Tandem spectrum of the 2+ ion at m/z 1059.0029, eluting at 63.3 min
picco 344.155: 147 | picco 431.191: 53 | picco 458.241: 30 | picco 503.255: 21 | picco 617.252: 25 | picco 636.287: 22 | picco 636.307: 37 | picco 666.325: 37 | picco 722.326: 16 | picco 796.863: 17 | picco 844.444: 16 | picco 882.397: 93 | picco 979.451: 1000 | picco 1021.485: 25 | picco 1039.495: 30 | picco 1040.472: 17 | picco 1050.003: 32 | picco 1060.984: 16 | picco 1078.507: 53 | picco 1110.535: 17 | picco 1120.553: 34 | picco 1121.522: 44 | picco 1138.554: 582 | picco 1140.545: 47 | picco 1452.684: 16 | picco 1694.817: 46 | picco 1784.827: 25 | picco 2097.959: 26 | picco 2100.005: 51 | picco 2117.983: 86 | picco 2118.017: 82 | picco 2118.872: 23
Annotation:
y4: 344.155
y5 +S: 431.191
y7 +DA: 617.252
y10 +PPA: 882.397
y11 +P: 979.451
y12 +V: 1078.507
b4: 503.255
b5 +Y: 666.325
b9: 1039.495
b10 +V: 1138.554
b9-H2O: 1021.485
b10-H2O: 1120.553
b10-NH3: 1121.522
precursor-H2O++: 1050.003
Proposed peptide: QNFIYSGTQVPPPADASPGGN
Est. probability: 90%
Other candidates: n/a
Intensity explained: 79%
Cleavages seen: 8 of 20
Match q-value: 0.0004
Source protein: Uncharacterized protein (A0A6M4B741)
Location: 91-111
Order not shown by the fragments: Q1-I4, S6-Q9, P12-A14, D15-A16, P18-N21

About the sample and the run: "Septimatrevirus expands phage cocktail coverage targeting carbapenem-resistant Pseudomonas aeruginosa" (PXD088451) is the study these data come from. The proteins had been digested by trypsin. Mass spectrometer: timsTOF HT.